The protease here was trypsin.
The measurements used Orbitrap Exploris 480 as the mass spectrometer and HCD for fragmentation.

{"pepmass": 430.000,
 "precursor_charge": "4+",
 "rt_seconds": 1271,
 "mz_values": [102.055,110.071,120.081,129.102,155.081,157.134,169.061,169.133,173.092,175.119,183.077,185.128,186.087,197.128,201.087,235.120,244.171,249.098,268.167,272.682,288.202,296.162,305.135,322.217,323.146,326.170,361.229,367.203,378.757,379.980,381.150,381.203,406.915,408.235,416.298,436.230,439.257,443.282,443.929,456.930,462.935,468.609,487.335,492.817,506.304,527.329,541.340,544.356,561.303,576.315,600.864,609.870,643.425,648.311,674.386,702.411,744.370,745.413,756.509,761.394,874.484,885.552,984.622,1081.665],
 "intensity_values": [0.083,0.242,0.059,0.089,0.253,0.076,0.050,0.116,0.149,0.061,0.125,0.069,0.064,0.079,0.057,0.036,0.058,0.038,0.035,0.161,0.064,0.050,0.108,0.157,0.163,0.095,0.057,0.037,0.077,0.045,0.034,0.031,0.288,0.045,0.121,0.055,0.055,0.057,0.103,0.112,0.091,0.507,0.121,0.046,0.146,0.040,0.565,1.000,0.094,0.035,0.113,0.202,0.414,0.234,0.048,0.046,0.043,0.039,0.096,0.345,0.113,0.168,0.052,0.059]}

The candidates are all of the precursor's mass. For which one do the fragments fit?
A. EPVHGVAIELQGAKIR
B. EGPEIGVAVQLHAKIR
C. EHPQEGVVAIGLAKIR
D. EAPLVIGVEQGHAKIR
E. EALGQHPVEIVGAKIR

E

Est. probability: 99%
Fragment annotation: 102.06 [a1], 110.07 [immonium H], 157.13 [internal AL-CO], 169.13 [internal PV-CO], 173.09 [a2], 175.12 [y1], 183.08 [b2-H2O], 185.13 [internal AL], 186.09 [internal GQ], 197.13 [internal PV], 201.09 [b2], 235.12 [internal HP], 244.17 [y4++], 272.68 [y5++], 288.20 [y2], 296.16 [b3-H2O], 322.22 [y6++], 323.15 [internal GQH], 326.17 [internal PVE], 361.23 [y10+++], 378.76 [y7++], 379.98 [y14++++], 406.92 [y11+++], 416.30 [y3], 436.23 [internal LGQH], 439.26 [internal PVEI], 443.28 [y8++], 468.61 [y13+++], 487.34 [y4], 492.82 [y9++], 506.30 [y14+++], 527.33 [y5-NH3], 541.34 [y10++], 544.36 [y5], 600.86 [y11-H2O++], 609.87 [y11++], 643.43 [y6], 702.41 [y13++], 756.51 [y7], 885.55 [y8], 984.62 [y9], 1081.67 [y10]